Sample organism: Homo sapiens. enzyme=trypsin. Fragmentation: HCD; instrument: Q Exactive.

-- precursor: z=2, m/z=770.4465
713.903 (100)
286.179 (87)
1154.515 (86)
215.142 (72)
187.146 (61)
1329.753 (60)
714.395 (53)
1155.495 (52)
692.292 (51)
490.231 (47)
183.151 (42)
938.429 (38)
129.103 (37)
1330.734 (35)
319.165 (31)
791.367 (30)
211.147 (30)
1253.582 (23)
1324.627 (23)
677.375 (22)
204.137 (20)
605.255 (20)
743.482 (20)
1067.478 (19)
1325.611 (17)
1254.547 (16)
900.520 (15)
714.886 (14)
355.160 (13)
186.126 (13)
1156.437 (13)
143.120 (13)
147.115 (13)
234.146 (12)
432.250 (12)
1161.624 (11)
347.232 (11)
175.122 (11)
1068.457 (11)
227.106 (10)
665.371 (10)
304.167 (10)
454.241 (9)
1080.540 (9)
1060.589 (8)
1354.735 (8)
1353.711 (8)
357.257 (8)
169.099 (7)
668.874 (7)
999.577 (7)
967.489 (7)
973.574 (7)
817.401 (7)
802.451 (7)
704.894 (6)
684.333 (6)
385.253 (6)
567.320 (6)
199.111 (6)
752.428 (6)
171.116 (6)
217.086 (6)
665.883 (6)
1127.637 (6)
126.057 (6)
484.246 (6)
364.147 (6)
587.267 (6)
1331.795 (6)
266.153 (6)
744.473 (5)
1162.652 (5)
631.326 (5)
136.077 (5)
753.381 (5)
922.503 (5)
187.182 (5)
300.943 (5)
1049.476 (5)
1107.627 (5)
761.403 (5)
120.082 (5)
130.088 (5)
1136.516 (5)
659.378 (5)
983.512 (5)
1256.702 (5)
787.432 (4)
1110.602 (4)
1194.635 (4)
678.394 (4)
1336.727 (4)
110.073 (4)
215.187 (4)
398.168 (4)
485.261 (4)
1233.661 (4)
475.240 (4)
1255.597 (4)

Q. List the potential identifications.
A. LPPATSTEPSVILSK 99%

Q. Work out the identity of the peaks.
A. 713.903 -> y14++ | 1329.753 -> y13 | 183.151 -> a2 | 129.103 -> y1-H2O | 211.147 -> b2 | 743.482 -> y7 | 147.115 -> y1 | 234.146 -> y2 | 1161.624 -> y11 | 347.232 -> y3 | 665.371 -> y13++ | 1080.540 -> b11 | 1060.589 -> y10 | 973.574 -> y9 | 704.894 -> y14-H2O++ | 567.320 -> b6 | 130.088 -> y1-NH3